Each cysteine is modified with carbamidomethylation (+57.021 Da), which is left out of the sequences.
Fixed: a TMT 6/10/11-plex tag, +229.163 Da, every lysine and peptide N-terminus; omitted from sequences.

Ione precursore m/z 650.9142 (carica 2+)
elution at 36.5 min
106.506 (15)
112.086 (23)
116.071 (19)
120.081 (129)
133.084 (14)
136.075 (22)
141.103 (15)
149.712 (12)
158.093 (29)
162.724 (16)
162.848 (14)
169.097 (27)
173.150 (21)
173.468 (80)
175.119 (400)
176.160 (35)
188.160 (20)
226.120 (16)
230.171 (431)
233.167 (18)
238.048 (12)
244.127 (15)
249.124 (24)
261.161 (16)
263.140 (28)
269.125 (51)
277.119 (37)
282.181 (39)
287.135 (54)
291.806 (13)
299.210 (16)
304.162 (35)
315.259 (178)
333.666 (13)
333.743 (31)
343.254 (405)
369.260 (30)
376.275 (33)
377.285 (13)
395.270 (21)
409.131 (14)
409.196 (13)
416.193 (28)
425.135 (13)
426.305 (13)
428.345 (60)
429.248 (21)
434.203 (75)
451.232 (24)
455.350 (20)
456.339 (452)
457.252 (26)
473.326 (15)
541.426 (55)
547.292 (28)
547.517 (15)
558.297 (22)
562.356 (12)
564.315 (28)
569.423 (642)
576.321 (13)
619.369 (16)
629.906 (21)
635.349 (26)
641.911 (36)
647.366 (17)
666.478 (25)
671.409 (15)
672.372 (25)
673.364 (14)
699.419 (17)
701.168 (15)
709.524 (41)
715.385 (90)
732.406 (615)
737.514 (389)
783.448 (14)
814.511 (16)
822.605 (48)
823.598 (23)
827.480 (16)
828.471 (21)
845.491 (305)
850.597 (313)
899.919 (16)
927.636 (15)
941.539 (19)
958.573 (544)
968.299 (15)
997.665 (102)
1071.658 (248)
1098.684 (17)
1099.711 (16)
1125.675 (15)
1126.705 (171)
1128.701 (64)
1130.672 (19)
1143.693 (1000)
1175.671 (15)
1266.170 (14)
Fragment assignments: 175.119 y1, 304.162 y2, 451.232 y3, 564.315 y4, 635.349 y5, 732.406 y6, 845.491 y7, 958.573 y8, 343.254 b1, 456.339 b2, 569.423 b3, 666.478 b4, 737.514 b5, 850.597 b6, 997.665 b7, 1126.705 b8, 158.093 y1-NH3, 287.135 y2-NH3, 434.203 y3-NH3, 547.292 y4-NH3, 715.385 y6-NH3, 827.480 y7-H2O, 941.539 y8-NH3, 315.259 a1, 428.345 a2, 541.426 a3, 822.605 a6, 641.911 precursor-H2O²⁺, 141.103 int. PA-CO, 169.097 int. PA, 233.167 int. LF-CO, 249.124 int. FE-CO, 261.161 int. LF, 277.119 int. FE, 282.181 int. LPA, 429.248 int. PALF, 558.297 int. PALFE, 112.086 imm R-NH3, 120.081 imm F, 230.171 whole tag
Putative peptide: LLLPALFER (99%)
PTMs: only the fixed ones; Elemental formula: C60[13C]4H106N13[15N]O14; Intensity explained: 71%; Bond coverage: 8 of 8; Taxon: Chlamydomonas reinhardtii; Precursor neutral mass: 1299.814 Da; Order not fixed by the main ion series: none

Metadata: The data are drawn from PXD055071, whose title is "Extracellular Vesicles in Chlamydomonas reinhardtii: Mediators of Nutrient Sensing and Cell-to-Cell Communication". The specimen is from Chlamydomonas reinhardtii. Conditions of this sample: material: extracellular vesicles from culture medium. The protease here was trypsin. How were the spectra acquired? On Orbitrap Fusion, using HCD.